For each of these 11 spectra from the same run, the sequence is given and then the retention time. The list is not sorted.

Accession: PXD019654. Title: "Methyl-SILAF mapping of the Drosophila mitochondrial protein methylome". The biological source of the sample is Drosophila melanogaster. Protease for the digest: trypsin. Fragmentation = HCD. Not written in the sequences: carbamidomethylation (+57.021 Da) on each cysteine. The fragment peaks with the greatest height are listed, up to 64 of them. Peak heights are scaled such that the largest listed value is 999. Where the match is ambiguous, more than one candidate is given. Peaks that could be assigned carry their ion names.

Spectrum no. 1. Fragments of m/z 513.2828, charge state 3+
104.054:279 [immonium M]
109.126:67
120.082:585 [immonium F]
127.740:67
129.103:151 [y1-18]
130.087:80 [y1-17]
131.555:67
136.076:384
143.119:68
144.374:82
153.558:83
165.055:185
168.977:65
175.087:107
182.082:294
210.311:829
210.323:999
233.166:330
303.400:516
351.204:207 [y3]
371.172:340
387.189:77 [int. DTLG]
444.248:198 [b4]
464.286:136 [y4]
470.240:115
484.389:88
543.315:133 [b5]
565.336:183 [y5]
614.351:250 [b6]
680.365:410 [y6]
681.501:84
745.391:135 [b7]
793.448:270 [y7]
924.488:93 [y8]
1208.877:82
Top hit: KTDVVAMLDTLGFK (99%)
Retention time: 135.7 min

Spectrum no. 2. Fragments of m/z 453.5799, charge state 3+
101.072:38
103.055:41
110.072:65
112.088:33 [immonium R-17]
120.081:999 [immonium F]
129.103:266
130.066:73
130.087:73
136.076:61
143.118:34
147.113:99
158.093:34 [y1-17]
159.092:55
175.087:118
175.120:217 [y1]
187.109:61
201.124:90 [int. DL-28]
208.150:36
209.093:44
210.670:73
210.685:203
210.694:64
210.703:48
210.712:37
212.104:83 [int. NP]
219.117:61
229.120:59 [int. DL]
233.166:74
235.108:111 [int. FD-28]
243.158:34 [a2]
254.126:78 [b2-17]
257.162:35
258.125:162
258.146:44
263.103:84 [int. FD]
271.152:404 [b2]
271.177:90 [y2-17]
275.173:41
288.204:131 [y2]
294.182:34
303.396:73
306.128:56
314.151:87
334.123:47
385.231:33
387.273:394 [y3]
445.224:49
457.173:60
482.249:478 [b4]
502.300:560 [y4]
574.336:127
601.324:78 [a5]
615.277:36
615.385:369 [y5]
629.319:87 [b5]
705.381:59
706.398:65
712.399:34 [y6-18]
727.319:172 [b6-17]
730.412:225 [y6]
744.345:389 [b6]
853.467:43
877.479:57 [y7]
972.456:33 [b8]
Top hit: RNPNFDLDVLR (99%)
Retention time: 101.8 min

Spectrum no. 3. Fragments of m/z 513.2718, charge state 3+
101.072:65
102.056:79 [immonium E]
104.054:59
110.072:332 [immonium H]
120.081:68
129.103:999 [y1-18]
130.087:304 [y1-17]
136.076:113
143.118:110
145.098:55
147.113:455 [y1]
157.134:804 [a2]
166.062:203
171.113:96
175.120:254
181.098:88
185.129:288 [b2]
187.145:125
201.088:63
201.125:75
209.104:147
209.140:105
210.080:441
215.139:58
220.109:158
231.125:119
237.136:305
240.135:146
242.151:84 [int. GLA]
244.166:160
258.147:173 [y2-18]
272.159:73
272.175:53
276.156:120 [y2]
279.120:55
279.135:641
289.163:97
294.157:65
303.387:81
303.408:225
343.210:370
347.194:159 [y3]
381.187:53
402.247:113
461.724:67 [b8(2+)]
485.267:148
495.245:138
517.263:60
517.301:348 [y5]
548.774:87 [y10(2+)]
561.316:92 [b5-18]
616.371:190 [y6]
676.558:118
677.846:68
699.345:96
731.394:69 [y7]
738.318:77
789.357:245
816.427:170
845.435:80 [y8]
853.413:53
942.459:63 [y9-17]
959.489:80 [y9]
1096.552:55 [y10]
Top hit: ALEKHNNDVGLAEK (99%)
Retention time: 48.8 min

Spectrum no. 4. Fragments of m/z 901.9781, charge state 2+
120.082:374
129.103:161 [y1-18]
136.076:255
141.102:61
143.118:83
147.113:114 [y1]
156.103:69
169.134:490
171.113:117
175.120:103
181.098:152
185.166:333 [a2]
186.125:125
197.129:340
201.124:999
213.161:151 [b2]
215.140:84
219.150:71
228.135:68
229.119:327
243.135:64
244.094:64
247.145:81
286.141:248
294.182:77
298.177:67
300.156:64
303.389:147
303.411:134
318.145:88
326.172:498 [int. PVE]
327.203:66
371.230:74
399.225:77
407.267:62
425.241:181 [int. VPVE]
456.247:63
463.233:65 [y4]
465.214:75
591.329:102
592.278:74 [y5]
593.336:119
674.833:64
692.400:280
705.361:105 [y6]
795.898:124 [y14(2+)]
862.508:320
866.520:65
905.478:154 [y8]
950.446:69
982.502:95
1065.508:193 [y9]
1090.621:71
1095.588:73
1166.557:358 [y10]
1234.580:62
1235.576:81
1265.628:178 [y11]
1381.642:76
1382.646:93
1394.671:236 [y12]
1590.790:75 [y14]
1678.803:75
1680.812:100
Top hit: IVPVEVTCSLLENAMK (99%)
Retention time: 138.0 min

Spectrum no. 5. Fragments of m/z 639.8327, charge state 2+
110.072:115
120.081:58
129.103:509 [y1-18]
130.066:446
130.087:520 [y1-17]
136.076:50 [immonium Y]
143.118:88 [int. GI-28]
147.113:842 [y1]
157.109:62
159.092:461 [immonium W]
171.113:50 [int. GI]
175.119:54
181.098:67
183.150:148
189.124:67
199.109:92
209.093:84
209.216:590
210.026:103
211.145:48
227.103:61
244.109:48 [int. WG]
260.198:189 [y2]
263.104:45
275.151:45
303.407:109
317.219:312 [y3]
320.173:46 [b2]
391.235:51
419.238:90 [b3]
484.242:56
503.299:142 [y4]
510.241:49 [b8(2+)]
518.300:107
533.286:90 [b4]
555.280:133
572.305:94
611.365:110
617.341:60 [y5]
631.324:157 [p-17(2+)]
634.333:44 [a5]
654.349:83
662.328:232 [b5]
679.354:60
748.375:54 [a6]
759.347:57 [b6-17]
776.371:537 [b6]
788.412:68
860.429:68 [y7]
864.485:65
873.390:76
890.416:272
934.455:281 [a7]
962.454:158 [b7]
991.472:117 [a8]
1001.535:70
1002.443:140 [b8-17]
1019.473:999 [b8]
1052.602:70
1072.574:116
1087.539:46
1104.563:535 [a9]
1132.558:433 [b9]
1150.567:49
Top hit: RYVNENWGIK (90%)
Retention time: 76.6 min

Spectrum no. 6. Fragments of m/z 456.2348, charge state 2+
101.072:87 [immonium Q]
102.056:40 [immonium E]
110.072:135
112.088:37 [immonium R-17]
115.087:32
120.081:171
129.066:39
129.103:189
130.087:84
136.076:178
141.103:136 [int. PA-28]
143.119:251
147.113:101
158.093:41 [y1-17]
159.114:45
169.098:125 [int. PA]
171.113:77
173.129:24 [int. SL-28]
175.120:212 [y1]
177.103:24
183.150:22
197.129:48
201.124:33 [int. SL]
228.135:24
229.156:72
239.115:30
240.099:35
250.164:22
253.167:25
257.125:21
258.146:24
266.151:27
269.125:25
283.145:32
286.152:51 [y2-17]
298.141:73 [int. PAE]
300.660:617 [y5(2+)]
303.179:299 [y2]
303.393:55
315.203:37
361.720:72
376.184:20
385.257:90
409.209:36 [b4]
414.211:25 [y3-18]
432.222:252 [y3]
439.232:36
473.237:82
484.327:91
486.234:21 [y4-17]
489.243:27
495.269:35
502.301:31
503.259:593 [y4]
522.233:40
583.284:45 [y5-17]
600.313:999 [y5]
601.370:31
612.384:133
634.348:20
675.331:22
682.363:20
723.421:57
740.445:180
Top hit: (pyro)-QSLPAEQR (99%)
Retention time: 61.3 min

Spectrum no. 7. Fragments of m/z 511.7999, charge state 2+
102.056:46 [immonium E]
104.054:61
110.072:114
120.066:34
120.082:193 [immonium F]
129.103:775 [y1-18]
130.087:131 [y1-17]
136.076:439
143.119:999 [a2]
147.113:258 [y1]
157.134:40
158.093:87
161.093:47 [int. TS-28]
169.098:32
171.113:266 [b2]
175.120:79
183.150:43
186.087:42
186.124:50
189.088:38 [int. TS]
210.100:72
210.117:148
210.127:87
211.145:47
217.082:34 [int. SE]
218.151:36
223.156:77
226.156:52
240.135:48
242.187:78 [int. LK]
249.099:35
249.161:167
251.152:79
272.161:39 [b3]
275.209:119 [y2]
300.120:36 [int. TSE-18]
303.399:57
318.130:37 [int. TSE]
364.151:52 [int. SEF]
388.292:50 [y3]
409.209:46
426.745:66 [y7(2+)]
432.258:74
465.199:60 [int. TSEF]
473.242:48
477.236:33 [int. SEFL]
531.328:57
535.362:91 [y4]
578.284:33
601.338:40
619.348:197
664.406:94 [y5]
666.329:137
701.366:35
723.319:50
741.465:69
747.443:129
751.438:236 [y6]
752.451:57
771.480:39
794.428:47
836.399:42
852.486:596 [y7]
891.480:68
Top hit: GITSEFLKK (99%)
Retention time: 77.7 min

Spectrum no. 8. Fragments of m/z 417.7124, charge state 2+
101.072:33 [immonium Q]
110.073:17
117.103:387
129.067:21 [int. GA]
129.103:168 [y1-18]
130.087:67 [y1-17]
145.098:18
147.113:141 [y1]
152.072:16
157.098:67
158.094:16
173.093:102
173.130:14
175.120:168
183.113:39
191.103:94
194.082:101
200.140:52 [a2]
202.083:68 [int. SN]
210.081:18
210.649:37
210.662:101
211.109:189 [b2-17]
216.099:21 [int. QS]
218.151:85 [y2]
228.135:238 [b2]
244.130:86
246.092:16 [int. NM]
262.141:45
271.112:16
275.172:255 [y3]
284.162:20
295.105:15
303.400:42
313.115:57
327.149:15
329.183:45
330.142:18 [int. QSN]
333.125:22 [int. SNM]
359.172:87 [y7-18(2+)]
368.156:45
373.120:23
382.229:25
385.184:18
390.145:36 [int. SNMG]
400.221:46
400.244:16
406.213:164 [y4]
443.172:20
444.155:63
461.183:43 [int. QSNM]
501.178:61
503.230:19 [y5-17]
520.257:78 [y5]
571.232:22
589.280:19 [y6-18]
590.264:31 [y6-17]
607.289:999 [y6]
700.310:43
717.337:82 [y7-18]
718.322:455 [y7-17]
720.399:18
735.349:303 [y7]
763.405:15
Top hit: VQSNMGAK (99%)
Retention time: 35.3 min

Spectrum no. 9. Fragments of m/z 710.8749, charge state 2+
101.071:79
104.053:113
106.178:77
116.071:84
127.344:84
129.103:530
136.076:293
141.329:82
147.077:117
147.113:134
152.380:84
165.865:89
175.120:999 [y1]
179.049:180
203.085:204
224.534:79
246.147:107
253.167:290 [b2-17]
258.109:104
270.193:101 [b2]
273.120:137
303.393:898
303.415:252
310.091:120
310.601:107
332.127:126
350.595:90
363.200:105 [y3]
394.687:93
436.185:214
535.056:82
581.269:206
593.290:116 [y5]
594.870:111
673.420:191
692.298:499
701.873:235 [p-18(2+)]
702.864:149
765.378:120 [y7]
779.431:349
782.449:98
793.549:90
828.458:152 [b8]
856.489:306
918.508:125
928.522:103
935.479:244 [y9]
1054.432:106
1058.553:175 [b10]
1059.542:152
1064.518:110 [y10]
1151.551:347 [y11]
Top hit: LRSEGLTATETSR (99%)
Retention time: 54.3 min

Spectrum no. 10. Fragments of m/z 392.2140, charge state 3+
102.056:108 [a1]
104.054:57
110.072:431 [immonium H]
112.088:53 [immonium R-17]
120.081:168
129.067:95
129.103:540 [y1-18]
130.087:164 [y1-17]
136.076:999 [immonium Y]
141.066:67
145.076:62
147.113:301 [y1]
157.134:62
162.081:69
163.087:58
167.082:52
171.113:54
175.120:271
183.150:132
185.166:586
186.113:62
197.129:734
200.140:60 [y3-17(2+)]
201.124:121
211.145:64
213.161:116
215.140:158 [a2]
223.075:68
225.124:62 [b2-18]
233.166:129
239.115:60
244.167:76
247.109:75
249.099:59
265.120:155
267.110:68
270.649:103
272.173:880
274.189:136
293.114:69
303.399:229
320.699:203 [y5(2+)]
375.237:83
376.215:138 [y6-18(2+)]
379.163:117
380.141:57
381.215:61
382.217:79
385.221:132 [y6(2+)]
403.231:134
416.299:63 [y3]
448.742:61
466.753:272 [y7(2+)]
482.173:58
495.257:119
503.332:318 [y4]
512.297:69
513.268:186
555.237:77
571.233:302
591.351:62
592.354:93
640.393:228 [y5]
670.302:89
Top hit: ELYEHSLRK (99%)
Retention time: 50.1 min

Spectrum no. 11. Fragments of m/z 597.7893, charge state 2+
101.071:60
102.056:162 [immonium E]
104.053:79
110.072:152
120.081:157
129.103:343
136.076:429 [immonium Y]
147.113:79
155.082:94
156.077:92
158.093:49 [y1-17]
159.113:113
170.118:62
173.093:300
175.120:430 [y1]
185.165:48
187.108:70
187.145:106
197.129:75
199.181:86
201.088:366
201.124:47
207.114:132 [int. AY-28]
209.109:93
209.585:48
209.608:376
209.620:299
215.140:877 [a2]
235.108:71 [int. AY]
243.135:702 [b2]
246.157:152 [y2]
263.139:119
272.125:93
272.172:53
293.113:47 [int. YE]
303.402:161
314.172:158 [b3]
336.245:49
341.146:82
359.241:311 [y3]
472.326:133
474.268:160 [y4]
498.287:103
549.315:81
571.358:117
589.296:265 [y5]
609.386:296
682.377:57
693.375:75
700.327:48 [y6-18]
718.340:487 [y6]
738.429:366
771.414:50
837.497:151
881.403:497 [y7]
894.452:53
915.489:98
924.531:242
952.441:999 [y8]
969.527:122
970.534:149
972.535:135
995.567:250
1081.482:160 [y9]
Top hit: LEAYEDDLAR (99%)
Probable co-eluting peptide: AEASVEHILAR, 2+, precursor 598.33. Ions: 201.088 -> b2; 272.125 -> b3; 472.326 -> y4; 609.386 -> y5; 738.429 -> y6; 837.497 -> y7; 924.531 -> y8; 995.567 -> y9
Retention time: 75.5 min